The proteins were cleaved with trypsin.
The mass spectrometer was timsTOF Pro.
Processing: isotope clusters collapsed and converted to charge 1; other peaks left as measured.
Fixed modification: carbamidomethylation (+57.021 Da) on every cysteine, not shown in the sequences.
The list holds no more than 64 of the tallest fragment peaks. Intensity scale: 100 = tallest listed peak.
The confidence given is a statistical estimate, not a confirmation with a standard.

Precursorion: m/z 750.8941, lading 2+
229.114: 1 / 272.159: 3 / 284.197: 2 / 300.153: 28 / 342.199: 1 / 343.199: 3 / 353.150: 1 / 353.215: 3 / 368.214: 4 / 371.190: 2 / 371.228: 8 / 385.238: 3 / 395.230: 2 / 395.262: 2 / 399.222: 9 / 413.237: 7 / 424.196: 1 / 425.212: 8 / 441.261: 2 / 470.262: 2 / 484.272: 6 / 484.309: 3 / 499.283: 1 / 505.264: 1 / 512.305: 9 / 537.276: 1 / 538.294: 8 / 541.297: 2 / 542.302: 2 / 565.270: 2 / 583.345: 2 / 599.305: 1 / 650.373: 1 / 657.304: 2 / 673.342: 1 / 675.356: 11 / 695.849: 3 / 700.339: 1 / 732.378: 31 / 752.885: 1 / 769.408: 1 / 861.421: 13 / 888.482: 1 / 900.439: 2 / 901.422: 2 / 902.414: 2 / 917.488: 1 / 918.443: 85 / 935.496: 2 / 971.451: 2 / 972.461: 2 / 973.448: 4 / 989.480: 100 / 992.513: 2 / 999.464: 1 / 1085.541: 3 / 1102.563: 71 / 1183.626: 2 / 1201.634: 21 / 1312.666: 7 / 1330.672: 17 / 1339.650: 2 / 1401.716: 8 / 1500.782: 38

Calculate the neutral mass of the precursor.
Evaluating 2 × (m/z − 1.00728) gives 1499.774 Da.

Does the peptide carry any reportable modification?
No, none.

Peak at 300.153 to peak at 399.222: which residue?
The spacing comes out at 99.069. That corresponds to valine (V), residue mass 99.068.

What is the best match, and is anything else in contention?
* VAEVLAGEGHLYSR | 0.99

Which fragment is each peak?
y3 (425.212), y4 (538.294), y5 (675.356), y6 (732.378), y7 (861.421), y8 (918.443), y9 (989.480), y10 (1102.563), y11 (1201.634), y12 (1330.672), y13 (1401.716), b3 (300.153), b4 (399.222), b5 (512.305), b6 (583.345), b8 (769.408), y8-H2O (900.439), y8-NH3 (901.422), y9-NH3 (972.461), y10-NH3 (1085.541), y11-H2O (1183.626), y12-H2O (1312.666), a3 (272.159), a4 (371.228), a5 (484.309), p (1500.782), int. VLA (284.197), int. EVL (342.199), int. LAGE (371.190), int. AEVL (413.237)

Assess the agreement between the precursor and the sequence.
Calculated m/z: 750.8939; error: +0.3 ppm.

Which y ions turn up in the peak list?
y3, y4, y5, y6, y7, y8, y9, y10, y11, y12 and y13.

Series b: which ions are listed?
b3, b4, b5, b6 and b8.

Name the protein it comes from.
Fatty acid synthase (Fasn, P19096), residues 1237 to 1250.